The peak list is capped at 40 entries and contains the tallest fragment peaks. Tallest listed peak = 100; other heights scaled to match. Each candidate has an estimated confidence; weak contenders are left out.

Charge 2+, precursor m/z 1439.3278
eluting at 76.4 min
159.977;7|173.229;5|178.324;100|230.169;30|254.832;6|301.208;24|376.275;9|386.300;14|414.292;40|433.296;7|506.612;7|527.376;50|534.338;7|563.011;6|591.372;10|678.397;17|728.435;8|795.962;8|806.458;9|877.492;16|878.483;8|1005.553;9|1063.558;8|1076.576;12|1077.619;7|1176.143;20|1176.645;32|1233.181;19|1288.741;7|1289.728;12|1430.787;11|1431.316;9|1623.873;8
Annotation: [(376.275, "y1"), (433.296, "y2"), (534.338, "y3"), (591.372, "y4"), (678.397, "y5"), (806.458, "y6"), (877.492, "y7"), (1005.553, "y8"), (1076.576, "y9"), (1288.741, "y11"), (1176.143, "y18++"), (301.208, "b1"), (414.292, "b2"), (527.376, "b3"), (386.300, "a2"), (728.435, "internal PC[Carbamidomethyl]IK[TMT6plex]"), (230.169, "tag ion"), (1176.645, "y18++ iso1")]
Match: [TMT6plex]-AILPC[Carbamidomethyl]IK[TMT6plex]GYDVIAQAQSGTGK[TMT6plex]
P(correct): 0.80
Close rivals: [TMT6plex]-AIIPC[Carbamidomethyl]IK[TMT6plex]GYDVIAQAQSGTGK[TMT6plex] - 0.20
Mass alone cannot separate the I and L versions.
Precursor neutral mass: 2876.641 Da

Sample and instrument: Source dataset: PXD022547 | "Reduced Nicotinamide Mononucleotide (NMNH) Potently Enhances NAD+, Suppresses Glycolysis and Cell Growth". The sample originates from Homo sapiens. Proteins were cut into peptides with trypsin. Mass spectrometer: Orbitrap Fusion Lumos. Fragmentation method: HCD.